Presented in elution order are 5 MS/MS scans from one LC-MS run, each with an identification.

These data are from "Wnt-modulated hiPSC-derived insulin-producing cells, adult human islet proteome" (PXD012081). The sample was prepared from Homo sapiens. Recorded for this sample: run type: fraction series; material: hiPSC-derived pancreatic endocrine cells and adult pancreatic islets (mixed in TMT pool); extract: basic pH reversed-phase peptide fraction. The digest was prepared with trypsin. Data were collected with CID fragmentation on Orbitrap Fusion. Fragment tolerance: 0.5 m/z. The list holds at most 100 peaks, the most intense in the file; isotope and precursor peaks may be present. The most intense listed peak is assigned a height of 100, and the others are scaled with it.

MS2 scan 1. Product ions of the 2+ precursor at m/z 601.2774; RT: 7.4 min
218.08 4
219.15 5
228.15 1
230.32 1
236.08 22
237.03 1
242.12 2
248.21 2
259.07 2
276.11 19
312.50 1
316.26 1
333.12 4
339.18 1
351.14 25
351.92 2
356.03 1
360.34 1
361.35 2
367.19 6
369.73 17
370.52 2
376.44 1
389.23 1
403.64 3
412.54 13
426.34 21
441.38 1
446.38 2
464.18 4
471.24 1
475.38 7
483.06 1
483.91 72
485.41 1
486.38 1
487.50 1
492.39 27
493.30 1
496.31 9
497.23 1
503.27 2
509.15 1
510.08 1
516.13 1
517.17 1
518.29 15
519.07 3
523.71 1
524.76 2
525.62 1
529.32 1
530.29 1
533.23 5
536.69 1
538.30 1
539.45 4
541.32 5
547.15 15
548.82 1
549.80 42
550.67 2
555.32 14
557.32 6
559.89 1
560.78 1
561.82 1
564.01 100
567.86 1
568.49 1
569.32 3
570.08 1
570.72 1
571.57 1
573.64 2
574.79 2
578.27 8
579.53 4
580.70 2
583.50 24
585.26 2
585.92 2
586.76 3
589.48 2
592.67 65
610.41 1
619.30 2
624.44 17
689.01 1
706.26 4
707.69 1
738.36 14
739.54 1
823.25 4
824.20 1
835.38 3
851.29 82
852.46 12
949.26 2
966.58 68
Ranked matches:
* [+229.1629]-HEQNIDC[+57.0215]G (confident)
Chemical formula: C45[13C]4H77N14[15N]O18S
Precursor error: +0.5 ppm
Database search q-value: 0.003
Termini: one end was not made by the enzyme
Peak annotations: 236.08 [y2], 351.14 [y3], 464.18 [y4], 578.27 [y5], 706.26 [y6], 835.38 [y7], 367.19 [b1], 496.31 [b2], 624.44 [b3], 738.36 [b4], 369.73 [b4++], 426.34 [b5++], 966.58 [b6], 483.91 [b6++], 564.01 [b7++], 218.08 [y2-H2O], 333.12 [y3-H2O], 592.67 [p-H2O++], 497.23 [b2 iso1], 739.54 [b4 iso1]

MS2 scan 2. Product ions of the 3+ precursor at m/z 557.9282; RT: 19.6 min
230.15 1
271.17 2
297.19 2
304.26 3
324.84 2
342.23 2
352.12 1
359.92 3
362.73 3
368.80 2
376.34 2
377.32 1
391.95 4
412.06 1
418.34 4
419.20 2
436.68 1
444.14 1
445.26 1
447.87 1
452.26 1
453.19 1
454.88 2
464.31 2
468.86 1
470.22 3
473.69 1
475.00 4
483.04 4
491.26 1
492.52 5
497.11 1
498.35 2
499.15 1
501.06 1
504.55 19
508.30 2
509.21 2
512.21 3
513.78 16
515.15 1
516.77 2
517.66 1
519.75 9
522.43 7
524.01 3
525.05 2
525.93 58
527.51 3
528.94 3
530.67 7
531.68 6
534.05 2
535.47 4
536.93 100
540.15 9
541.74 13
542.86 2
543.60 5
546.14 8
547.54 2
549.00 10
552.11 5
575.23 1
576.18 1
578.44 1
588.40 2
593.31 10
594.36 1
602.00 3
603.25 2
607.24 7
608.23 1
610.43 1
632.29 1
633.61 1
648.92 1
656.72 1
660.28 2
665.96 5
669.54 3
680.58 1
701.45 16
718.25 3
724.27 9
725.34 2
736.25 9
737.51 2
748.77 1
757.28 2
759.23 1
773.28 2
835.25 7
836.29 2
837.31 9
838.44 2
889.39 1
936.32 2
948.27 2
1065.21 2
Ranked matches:
* [+229.1629]-SM[+15.9949]EMLVEHQAHD (confident)
Chemical formula: C66[13C]4H111N18[15N]O24S2
Precursor error: +1.9 ppm
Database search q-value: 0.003
Termini: one end was not made by the enzyme
Peak annotations: 342.23 [y3], 470.22 [y4], 607.24 [y5], 736.25 [y6], 835.25 [y7], 418.34 [y7++], 540.15 [y9++], 593.31 [b3], 724.27 [b4], 837.31 [b5], 665.96 [b9++], 701.45 [b10++], 513.78 [b11+++], 718.25 [y6-H2O], 594.36 [b3 iso1], 608.23 [y5 iso1], 725.34 [b4 iso1], 836.29 [y7 iso1], 838.44 [b5 iso1]

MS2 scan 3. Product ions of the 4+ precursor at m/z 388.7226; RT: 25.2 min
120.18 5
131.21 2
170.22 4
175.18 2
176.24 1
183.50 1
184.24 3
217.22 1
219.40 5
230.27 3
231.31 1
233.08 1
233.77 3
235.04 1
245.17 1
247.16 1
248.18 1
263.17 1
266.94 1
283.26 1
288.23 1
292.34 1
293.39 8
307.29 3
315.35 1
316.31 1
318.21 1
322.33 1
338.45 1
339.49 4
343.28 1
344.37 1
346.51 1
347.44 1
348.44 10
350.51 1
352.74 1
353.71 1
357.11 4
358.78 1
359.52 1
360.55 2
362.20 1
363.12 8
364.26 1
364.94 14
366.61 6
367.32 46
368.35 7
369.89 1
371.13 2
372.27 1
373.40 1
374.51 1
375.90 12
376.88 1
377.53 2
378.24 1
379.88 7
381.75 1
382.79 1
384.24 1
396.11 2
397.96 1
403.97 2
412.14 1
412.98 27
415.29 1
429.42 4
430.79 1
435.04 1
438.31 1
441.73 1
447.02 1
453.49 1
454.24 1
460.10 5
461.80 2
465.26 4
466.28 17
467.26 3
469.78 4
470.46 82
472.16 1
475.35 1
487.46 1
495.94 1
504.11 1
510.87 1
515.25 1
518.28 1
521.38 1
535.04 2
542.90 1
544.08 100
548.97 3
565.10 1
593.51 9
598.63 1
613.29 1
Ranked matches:
* [+229.1629]-HVFDEYK[+229.1629]R (confident)
Chemical formula: C66[13C]8H112N16[15N]2O18
Precursor error: +0.1 ppm
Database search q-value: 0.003
Termini: one end was not made by the enzyme
Peak annotations: 348.44 [y3++], 412.98 [y4++], 470.46 [y5++], 544.08 [y6++], 363.12 [y6+++], 593.51 [y7++], 367.32 [b1], 466.28 [b2], 364.94 [b4++], 429.42 [b5++], 120.18 [imm(F)], 368.35 [b1 iso1], 467.26 [b2 iso1]

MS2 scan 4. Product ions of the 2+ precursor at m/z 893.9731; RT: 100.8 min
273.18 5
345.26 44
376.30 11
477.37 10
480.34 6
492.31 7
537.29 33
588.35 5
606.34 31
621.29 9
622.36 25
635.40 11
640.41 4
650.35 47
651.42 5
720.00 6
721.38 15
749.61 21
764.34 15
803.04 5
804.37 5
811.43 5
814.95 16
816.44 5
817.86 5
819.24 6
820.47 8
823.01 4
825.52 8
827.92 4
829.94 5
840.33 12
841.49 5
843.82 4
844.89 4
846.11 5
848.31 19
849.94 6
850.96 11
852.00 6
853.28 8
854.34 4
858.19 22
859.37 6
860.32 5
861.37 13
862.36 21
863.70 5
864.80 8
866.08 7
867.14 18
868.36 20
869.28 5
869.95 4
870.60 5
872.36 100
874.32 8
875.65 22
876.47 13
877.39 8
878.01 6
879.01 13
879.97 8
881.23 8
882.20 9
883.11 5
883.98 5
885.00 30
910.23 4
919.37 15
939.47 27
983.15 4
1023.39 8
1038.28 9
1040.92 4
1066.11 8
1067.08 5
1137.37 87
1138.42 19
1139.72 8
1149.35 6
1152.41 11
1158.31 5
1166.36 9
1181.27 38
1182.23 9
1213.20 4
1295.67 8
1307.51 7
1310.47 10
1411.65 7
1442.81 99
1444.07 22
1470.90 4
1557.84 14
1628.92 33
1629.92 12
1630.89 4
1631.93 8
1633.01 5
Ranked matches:
* [+229.1629]-N[+0.9840]FEQVAFDETK[+229.1629] (probable)
Chemical formula: C75[13C]8H125N15[15N]2O26
Precursor error: +7.0 ppm
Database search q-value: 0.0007
Peak annotations: 376.30 [y1], 477.37 [y2], 606.34 [y3], 721.38 [y4], 868.36 [y5], 939.47 [y6], 1166.36 [y8], 1295.67 [y9], 1442.81 [y10], 345.26 [b1], 492.31 [b2], 621.29 [b3], 848.31 [b5], 919.37 [b6], 1181.27 [b8], 1310.47 [b9], 1411.65 [b10], 588.35 [y3-H2O], 820.47 [a5], 885.00 [p-H2O++], 869.28 [y5 iso1], 1182.23 [b8 iso1]

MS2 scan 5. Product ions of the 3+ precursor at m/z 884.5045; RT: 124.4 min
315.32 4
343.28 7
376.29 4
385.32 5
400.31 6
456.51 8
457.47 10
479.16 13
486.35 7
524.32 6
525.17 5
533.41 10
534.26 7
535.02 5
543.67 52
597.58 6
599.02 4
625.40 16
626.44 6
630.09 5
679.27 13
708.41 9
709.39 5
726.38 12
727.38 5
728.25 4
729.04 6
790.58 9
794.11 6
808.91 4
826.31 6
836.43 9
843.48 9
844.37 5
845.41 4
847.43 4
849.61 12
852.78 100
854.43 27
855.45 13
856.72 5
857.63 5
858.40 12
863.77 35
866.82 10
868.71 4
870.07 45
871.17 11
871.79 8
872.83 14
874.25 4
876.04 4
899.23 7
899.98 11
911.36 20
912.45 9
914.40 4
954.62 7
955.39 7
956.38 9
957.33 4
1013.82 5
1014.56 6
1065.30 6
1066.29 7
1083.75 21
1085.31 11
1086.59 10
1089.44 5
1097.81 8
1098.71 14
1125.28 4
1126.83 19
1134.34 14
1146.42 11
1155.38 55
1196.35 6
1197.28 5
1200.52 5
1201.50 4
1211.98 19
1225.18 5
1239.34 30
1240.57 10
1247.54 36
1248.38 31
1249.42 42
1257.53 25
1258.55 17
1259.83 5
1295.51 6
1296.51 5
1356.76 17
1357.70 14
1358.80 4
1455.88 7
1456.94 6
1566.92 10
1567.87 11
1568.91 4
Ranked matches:
* [+229.1629]-IGGPATQGPGMVVGDELK[+229.1629]TPIR (confident)
Chemical formula: C111[13C]8H201N29[15N]2O34S
Precursor error: +1.3 ppm
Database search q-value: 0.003
Termini: one end was not made by the enzyme
Peak annotations: 385.32 [y3], 486.35 [y4], 843.48 [y5], 956.38 [y6], 543.67 [y7++], 1200.52 [y8], 1257.53 [y9], 1356.76 [y10], 1455.88 [y11], 794.11 [y12++], 899.98 [y15++], 1126.83 [y20++], 1155.38 [y21++], 343.28 [b1], 400.31 [b2], 457.47 [b3], 625.40 [b5], 854.43 [b7], 911.36 [b8], 533.41 [b10++], 599.02 [b11++], 1295.51 [b12], 1566.92 [b15], 1083.75 [b18++], 1134.34 [b19++], 1239.34 [b21++], 708.41 [b6-H2O], 836.43 [b7-H2O], 315.32 [a1], 726.38 [b6 or b14++], 626.44 [b5 iso1], 709.39 [b6-H2O iso1], 844.37 [y5 iso1], 855.45 [b7 iso1], 912.45 [b8 iso1], 957.33 [y6 iso1], 1201.50 [y8 iso1], 1258.55 [y9 iso1], 1296.51 [b12 iso1], 1357.70 [y10 iso1], 1456.94 [y11 iso1], 1567.87 [b15 iso1]